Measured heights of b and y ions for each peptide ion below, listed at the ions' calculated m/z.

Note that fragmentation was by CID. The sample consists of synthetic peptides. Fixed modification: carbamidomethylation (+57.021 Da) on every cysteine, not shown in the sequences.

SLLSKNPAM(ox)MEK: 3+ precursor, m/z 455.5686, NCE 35
(147.1128 1%) = y1,
(201.1234 9%) = b2,
(204.1016 1%) = y3^2,
(265.1708 1%) = b5^2,
(276.1554 1%) = y2,
(314.2074 2%) = b3,
(322.1923 1%) = b6^2,
(361.6642 4%) = y6^2,
(370.7187 2%) = b7^2,
(401.2395 1%) = b4,
(406.2372 6%) = b8^2,
(407.1959 1%) = y3,
(418.6857 1%) = y7^2,
(482.7332 1%) = y8^2,
(526.2492 9%) = y9^2,
(529.3344 1%) = b5,
(554.2313 7%) = y4,
(582.7912 100%) = y10^2,
(609.7965 1%) = b11^2,
(625.2684 2%) = y5,
(639.3333 1%) = y11^2,
(643.3774 1%) = b6,
(722.3212 1%) = y6,
(740.4301 1%) = b7,
(811.4672 1%) = b8,
(836.3641 1%) = y7

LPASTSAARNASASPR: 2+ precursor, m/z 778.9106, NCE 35
(272.1717 29%) = y2,
(282.1812 7%) = b3,
(359.2037 20%) = y3,
(369.2133 24%) = b4,
(428.2378 3%) = b9^2,
(430.2408 9%) = y4,
(465.2492 7%) = y9^2,
(470.2609 14%) = b5,
(485.2592 13%) = b10^2,
(500.7678 13%) = y10^2,
(517.2729 26%) = y5,
(544.2838 29%) = y11^2,
(557.2930 15%) = b6,
(588.3100 51%) = y6,
(594.8076 14%) = y12^2,
(628.3301 10%) = b7,
(638.3237 24%) = y13^2,
(643.3284 7%) = b14^2,
(673.8422 41%) = y14^2,
(699.3672 21%) = b8,
(702.3529 61%) = y7,
(722.3686 67%) = y15^2,
(855.4683 29%) = b9,
(858.4540 6%) = y8,
(929.4911 5%) = y9,
(969.5112 22%) = b10,
(1000.5283 3%) = y10,
(1040.5483 27%) = b11,
(1087.5603 21%) = y11,
(1127.5803 19%) = b12,
(1188.6080 5%) = y12,
(1198.6174 48%) = b13,
(1275.6400 2%) = y13,
(1285.6495 100%) = b14,
(1382.7023 23%) = b15

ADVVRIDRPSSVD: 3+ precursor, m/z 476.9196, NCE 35
(134.0448 1%) = y1,
(187.0713 11%) = b2,
(233.1132 4%) = y2,
(271.1583 2%) = b5^2,
(286.1397 5%) = b3,
(320.1452 1%) = y3,
(385.2082 5%) = b4,
(385.2138 5%) = b7^2,
(388.1827 1%) = y7^2,
(407.1772 1%) = y4,
(444.7247 2%) = y8^2,
(463.2643 8%) = b8^2,
(504.2300 4%) = y5,
(511.7907 2%) = b9^2,
(522.7753 9%) = y9^2,
(541.3093 2%) = b5,
(572.3094 40%) = y10^2,
(598.8228 38%) = b11^2,
(621.8437 100%) = y11^2,
(654.3933 1%) = b6,
(660.3311 1%) = y6,
(679.3572 10%) = y12^2,
(769.4203 1%) = b7,
(775.3581 1%) = y7,
(888.4421 1%) = y8

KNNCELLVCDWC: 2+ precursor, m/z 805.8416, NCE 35
(243.1452 1%) = b2,
(357.1881 1%) = b3,
(365.1278 9%) = y2,
(380.1763 1%) = b6^2,
(480.1548 4%) = y3,
(486.2526 1%) = b8^2,
(517.2188 1%) = b4,
(566.2679 1%) = b9^2,
(623.7814 1%) = b10^2,
(640.1854 54%) = y4,
(646.2614 5%) = b5,
(716.8210 10%) = b11^2,
(739.2538 28%) = y5,
(759.3454 19%) = b6,
(852.3379 16%) = y6,
(872.4294 37%) = b7,
(965.4219 5%) = y7,
(971.4979 100%) = b8,
(1094.4645 2%) = y8,
(1131.5286 13%) = b9,
(1246.5554 10%) = b10,
(1254.4952 1%) = y9,
(1368.5381 1%) = y10,
(1432.6348 11%) = b11,
(1482.5811 1%) = y11

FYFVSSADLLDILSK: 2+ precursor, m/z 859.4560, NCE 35
(311.1390 8%) = b2,
(347.2289 13%) = y3,
(401.2577 7%) = y7^2,
(458.2074 33%) = b3,
(460.3130 10%) = y4,
(494.2897 11%) = y9^2,
(537.8057 4%) = y10^2,
(557.2758 23%) = b4,
(575.3399 27%) = y5,
(581.3217 25%) = y11^2,
(630.8559 4%) = y12^2,
(644.3079 19%) = b5,
(688.4240 28%) = y6,
(704.3901 40%) = y13^2,
(731.3399 54%) = b6,
(801.5081 11%) = y7,
(802.3770 60%) = b7,
(916.5350 62%) = y8,
(917.4039 27%) = b8,
(987.5721 24%) = y9,
(1030.4880 11%) = b9,
(1074.6041 51%) = y10,
(1143.5721 35%) = b10,
(1161.6361 100%) = y11,
(1258.5990 17%) = b11,
(1260.7046 30%) = y12,
(1371.6831 24%) = b12,
(1407.7729 24%) = y13,
(1484.7672 16%) = b13,
(1570.8363 38%) = y14,
(1571.7992 16%) = b14

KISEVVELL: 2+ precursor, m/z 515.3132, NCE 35
(242.1863 4%) = b2,
(245.1860 33%) = y2,
(279.1683 1%) = b5^2,
(329.2183 4%) = b3,
(374.2286 37%) = y3,
(393.2238 18%) = b7^2,
(449.7658 100%) = b8^2,
(458.2609 14%) = b4,
(473.2970 30%) = y4,
(557.3293 39%) = b5,
(572.3654 7%) = y5,
(656.3978 73%) = b6,
(701.4080 3%) = y6,
(785.4404 86%) = b7,
(788.4400 4%) = y7,
(898.5244 84%) = b8,
(901.5240 1%) = y8

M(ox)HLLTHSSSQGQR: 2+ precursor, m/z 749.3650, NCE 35
(285.1016 24%) = b2,
(303.1775 2%) = y2,
(360.1990 8%) = y3,
(398.1856 49%) = b3,
(488.2576 4%) = y4,
(505.7398 4%) = b9^2,
(511.2697 32%) = b4,
(550.7758 3%) = y10^2,
(575.2896 8%) = y5,
(598.2798 4%) = b11^2,
(607.3178 14%) = y11^2,
(612.3174 20%) = b5,
(662.3091 25%) = b12^2,
(662.3217 25%) = y6,
(836.4083 15%) = b7,
(886.4126 70%) = y8,
(923.4404 3%) = b8,
(987.4603 100%) = y9,
(1010.4724 1%) = b9,
(1100.5443 60%) = y10,
(1213.6284 32%) = y11

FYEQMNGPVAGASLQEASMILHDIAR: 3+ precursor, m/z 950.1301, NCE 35
(311.1390 7%) = b2,
(359.2401 4%) = y3,
(362.7086 1%) = y6^2,
(419.2507 4%) = y7^2,
(440.1816 12%) = b3,
(474.2671 10%) = y4,
(484.7709 2%) = y8^2,
(528.2869 3%) = y9^2,
(563.8055 4%) = y10^2,
(568.2402 11%) = b4,
(611.3260 8%) = y5,
(628.3268 3%) = y11^2,
(692.3561 8%) = y12^2,
(699.2807 23%) = b5,
(724.4100 10%) = y6,
(748.8981 6%) = y13^2,
(813.3236 19%) = b6,
(827.9327 6%) = y15^2,
(837.4941 23%) = y7,
(870.3451 16%) = b7,
(891.9620 100%) = y17^2,
(941.4962 52%) = y18^2,
(967.3978 2%) = b8,
(968.5346 6%) = y8,
(1055.5667 12%) = y9,
(1126.6038 6%) = y10,
(1137.5034 8%) = b10,
(1188.0615 8%) = b22^2,
(1194.5248 3%) = b11,
(1205.1042 5%) = y23^2,
(1245.5751 4%) = b23^2,
(1255.6464 3%) = y11,
(1265.5619 5%) = b12,
(1302.1171 1%) = b24^2,
(1337.6356 3%) = b25^2,
(1351.1572 1%) = y25^2,
(1383.7050 1%) = y12,
(1465.6780 1%) = b14,
(1711.8796 1%) = y16,
(1722.7792 2%) = b16

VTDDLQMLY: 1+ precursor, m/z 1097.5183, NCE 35
(316.1503 1%) = b3,
(426.2057 1%) = y3,
(431.1772 1%) = b4,
(544.2613 3%) = b5,
(554.2643 4%) = y4,
(667.3484 3%) = y5,
(672.3199 14%) = b6,
(782.3753 2%) = y6,
(803.3604 28%) = b7,
(897.4022 8%) = y7,
(916.4445 100%) = b8,
(998.4500 3%) = y8

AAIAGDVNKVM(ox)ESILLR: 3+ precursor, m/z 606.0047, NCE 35
(175.1190 1%) = y1,
(201.1472 1%) = y3^2,
(256.1656 10%) = b3,
(288.2030 2%) = y2,
(301.2052 1%) = y5^2,
(327.2027 11%) = b4,
(365.7265 1%) = y6^2,
(384.2242 2%) = b5,
(401.2871 9%) = y3,
(420.7323 3%) = b9^2,
(439.2442 6%) = y7^2,
(470.2665 2%) = b10^2,
(488.7784 3%) = y8^2,
(499.2511 3%) = b6,
(514.3712 4%) = y4,
(543.7842 9%) = b11^2,
(552.8259 5%) = y9^2,
(598.3195 3%) = b7,
(601.4032 3%) = y5,
(609.8474 1%) = y10^2,
(651.8215 3%) = b13^2,
(659.3816 9%) = y11^2,
(708.3636 4%) = b14^2,
(712.3624 1%) = b8,
(716.8951 14%) = y12^2,
(730.4457 8%) = y6,
(745.4058 100%) = y13^2,
(764.9056 3%) = b15^2,
(780.9243 72%) = y14^2,
(837.4664 14%) = y15^2,
(840.4574 4%) = b9,
(872.9849 1%) = y16^2,
(877.4811 7%) = y7,
(939.5258 4%) = b10,
(976.5496 1%) = y8,
(1086.5612 1%) = b11

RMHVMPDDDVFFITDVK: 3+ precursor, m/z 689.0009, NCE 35
(213.1075 2%) = b3^2,
(246.1812 11%) = y2,
(262.6417 6%) = b4^2,
(288.1489 3%) = b2,
(288.1736 3%) = y5^2,
(328.1620 9%) = b5^2,
(361.2082 8%) = y3,
(425.2078 11%) = b3,
(434.2018 4%) = b7^2,
(435.2420 8%) = y7^2,
(462.2558 22%) = y4,
(491.7153 11%) = b8^2,
(524.2762 21%) = b4,
(542.2897 11%) = y9^2,
(549.2288 86%) = b9^2,
(575.3399 31%) = y5,
(598.7630 97%) = b10^2,
(599.8032 19%) = y10^2,
(655.3167 92%) = b5,
(657.3167 23%) = y11^2,
(672.2972 70%) = b11^2,
(705.8430 100%) = y12^2,
(722.4083 47%) = y6,
(745.8314 28%) = b12^2,
(752.3694 5%) = b6,
(771.3632 17%) = y13^2,
(802.3734 17%) = b13^2,
(820.8975 3%) = y14^2,
(852.8973 7%) = b14^2,
(867.3964 2%) = b7,
(869.4767 80%) = y7,
(889.4269 4%) = y15^2,
(954.9471 3%) = y16^2,
(968.5452 16%) = y8,
(982.4233 4%) = b8,
(1083.5721 9%) = y9,
(1097.4503 8%) = b9,
(1196.5187 6%) = b10,
(1198.5990 7%) = y10,
(1313.6260 2%) = y11,
(1343.5872 3%) = b11,
(1410.6787 14%) = y12,
(1490.6555 1%) = b12